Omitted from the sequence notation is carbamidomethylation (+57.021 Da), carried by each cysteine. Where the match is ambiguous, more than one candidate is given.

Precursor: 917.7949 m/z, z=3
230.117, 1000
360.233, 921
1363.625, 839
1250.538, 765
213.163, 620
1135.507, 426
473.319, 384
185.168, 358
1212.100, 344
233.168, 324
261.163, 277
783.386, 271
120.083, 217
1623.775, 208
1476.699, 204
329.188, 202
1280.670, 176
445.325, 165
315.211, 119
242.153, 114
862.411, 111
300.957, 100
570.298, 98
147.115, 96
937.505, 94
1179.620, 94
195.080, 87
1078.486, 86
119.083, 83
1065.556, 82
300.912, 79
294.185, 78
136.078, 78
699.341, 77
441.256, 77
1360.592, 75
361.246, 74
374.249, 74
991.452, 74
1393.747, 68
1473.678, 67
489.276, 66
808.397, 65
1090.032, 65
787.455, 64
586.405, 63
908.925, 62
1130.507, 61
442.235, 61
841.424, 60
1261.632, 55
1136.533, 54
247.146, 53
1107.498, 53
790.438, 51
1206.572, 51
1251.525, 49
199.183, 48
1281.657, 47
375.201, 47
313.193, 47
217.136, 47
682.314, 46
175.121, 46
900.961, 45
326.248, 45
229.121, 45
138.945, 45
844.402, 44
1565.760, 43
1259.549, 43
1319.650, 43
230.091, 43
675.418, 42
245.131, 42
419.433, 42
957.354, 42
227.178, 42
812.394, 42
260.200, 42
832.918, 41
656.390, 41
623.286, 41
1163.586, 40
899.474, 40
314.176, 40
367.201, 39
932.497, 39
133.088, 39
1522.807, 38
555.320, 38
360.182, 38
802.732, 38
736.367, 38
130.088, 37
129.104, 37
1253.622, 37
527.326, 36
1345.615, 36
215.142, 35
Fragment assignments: imm. F = 120.083 | imm. Y = 136.078 | y1 = 175.121 | b2 = 230.117 | b3 = 329.188 | y3 = 375.201 | y21+++ = 808.397 | y22+++ = 841.424 | y15++ = 844.402 | b16-H2O++ = 899.474 | y16++ = 900.961 | y19++ = 1090.032 | y10 = 1130.507 | y20++ = 1163.586 | y21++ = 1212.100 | b22++ = 1253.622 | y11 = 1259.549 | y22++ = 1261.632 | y12 = 1360.592 | y13 = 1473.678
Best hit: TQVPFTNYLTLLTEGHDLSMDEAR
Chance of being right: 0.90
Elemental formula: C120H187N31O41S; Calculated mass: 2750.3221 Da; Bonds covered: 13 of 23; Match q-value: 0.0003

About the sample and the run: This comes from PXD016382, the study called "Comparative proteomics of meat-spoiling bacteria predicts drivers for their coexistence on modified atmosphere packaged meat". Sample details: material: bacterial cells; medium: meat simulation medium; time: exponential growth phase. The proteins underwent trypsin digestion. Instrument and fragmentation method: Q Exactive HF-X, HCD.